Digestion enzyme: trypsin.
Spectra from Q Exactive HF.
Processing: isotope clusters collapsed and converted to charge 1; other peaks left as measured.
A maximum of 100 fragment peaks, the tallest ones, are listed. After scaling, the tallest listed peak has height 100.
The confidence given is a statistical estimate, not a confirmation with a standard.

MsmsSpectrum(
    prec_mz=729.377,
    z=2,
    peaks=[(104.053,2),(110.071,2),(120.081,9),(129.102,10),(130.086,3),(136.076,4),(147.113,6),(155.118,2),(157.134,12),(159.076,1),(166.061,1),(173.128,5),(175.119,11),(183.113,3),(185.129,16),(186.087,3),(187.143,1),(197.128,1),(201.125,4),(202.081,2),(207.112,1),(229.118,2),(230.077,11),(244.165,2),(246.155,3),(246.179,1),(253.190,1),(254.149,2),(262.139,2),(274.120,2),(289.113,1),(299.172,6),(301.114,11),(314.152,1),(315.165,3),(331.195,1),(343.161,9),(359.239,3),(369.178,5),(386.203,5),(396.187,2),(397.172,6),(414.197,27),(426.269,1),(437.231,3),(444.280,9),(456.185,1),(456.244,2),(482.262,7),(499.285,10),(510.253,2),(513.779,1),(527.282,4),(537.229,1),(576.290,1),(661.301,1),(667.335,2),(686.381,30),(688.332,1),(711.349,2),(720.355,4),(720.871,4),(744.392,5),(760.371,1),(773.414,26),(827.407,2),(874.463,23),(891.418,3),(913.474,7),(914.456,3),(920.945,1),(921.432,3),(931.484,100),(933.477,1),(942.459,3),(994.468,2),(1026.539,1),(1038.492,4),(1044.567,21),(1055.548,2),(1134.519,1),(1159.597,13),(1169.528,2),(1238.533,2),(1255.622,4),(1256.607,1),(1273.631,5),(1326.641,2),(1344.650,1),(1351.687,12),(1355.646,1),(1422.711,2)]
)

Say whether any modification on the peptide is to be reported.
None to report.

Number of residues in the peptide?
14 residues long.

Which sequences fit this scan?
LANDLGTSPTELAR (firm)

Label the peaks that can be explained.
mz,ion
157.13,a2
159.08,internal-GT
175.12,y1
185.13,b2
186.09,internal-AN
201.13,internal-DL-CO
202.08,internal-ND-CO
229.12,internal-DL
230.08,internal-ND
246.16,y2
299.17,b3
301.11,internal-AND
343.16,internal-NDL
359.24,y3
386.20,a4
396.19,b4-H2O
397.17,b4-NH3
414.20,b4
499.29,a5
510.25,b5-NH3
513.78,y10-H2O++
527.28,b5
667.34,b7-H2O
686.38,y6
720.87,prec-NH3++
773.41,y7
874.46,y8
913.47,y9-H2O
914.46,y9-NH3
931.48,y9
1044.57,y10
1159.60,y11
1255.62,y12-H2O
1256.61,y12-NH3
1273.63,y12

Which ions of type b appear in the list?
b2, b3, b4 and b5.

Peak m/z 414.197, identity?
m/z 414.197 corresponds to b4, i.e. the first 4 residues (LAND), charge 1+.

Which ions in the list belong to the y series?
y1, y2, y3, y6, y7, y8, y9, y10, y11 and y12.